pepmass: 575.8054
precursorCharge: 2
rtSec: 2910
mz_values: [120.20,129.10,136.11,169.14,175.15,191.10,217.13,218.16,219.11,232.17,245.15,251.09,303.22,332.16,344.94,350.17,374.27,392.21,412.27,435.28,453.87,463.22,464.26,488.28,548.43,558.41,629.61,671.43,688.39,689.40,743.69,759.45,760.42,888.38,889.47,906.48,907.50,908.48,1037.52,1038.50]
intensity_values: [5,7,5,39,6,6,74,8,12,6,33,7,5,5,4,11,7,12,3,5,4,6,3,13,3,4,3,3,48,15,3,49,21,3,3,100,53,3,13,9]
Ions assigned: immonium F = 120.20 | y(1) = 175.15 | a(2) = 217.13 | y(2) = 232.17 | b(2) = 245.15 | y(3) = 303.22 | y(7)++ = 344.94 | b(3) = 392.21 | a(4) = 435.28 | y(9)++ = 453.87 | b(4) = 463.22 | y(5) = 488.28 | a(5) = 548.43 | y(7)-NH3 = 671.43 | y(7) = 688.39 | y(7) 13C = 689.40 | y(8) = 759.45 | y(9)-NH3 = 889.47 | y(9) = 906.48 | y(9) 13C = 907.50 | y(10) = 1037.52 | y(10) 13C = 1038.50
Interpretation: IMFALSNAAGR, probability 0.99
Modifications: none | Precursor error: -0.2 ppm | Bonds covered: 8 of 10 | Protein: Ubiquitin carboxyl-terminal hydrolase 54 (Usp54, Q8BL06) | Location: 1565-1575 | Neutral mass: 1149.596 Da | Residues whose order the peaks leave open: L5-S6, N7-A8

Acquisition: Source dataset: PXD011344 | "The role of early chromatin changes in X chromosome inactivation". The sample analysed here came from Mus musculus. Experimental condition: strain: TX1072 female embryonic stem cell line or derived clone; material: embryonic stem cell nuclear extract; extract: anti-FLAG immunoprecipitation, on-bead digest. Proteins were digested with trypsin. Instrument = Orbitrap Fusion; fragmentation = HCD. Fragment masses are of low resolution, good to about 0.5 m/z.